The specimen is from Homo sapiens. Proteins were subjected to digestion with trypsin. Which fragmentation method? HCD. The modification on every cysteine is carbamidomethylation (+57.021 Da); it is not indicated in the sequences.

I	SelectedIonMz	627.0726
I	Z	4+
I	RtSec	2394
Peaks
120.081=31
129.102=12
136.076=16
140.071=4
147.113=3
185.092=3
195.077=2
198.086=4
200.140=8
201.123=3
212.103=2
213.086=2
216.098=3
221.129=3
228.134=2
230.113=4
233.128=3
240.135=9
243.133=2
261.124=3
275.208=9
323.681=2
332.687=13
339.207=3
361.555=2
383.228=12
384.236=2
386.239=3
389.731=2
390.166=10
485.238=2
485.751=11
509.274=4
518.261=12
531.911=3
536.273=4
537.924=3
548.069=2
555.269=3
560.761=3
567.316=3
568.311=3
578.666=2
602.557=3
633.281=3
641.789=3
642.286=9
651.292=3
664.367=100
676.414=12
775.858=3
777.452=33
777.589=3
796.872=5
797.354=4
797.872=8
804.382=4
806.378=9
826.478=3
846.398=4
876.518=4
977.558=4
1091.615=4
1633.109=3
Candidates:
* QTFGSSGTDKQYLNTVIPYEKK picked at isotope +1, probability 90%
Molecular formula: C112H174N28O37 | Monoisotopic mass: 2503.2595 Da | Share of listed intensity explained: 67% | From protein: Fasciculation and elongation protein zeta-1 (FEZ1, Q99689) | Position in protein: 330-351 | Precursor neutral mass: 2504.261 Da (M+1 peak) | Stretches of unproven order: Q1-T2, F3-L13, Y19-E20
Fragment matches: imm F (120.081) | y1-H2O (129.102) | imm Y (136.076) | y1 (147.113) | internal NT-H2O (198.086) | internal LN-CO (200.140) | internal TV (201.123) | b2-H2O (212.103) | b2-NH3 (213.086) | internal NT (216.098) | internal LN (228.134) | b2 (230.113) | internal PY-CO (233.128) | internal PY (261.124) | y2 (275.208) | y5-H2O^2 (323.681) | y5^2 (332.687) | y3-H2O (386.239) | internal PYE (390.166) | internal PYEK (518.261) | y4 (567.316) | b12-H2O^2 (641.789) | b12-NH3^2 (642.286) | y5 (664.367) | y6 (777.452) | y7 (876.518) | y8 (977.558) | y9 (1091.615)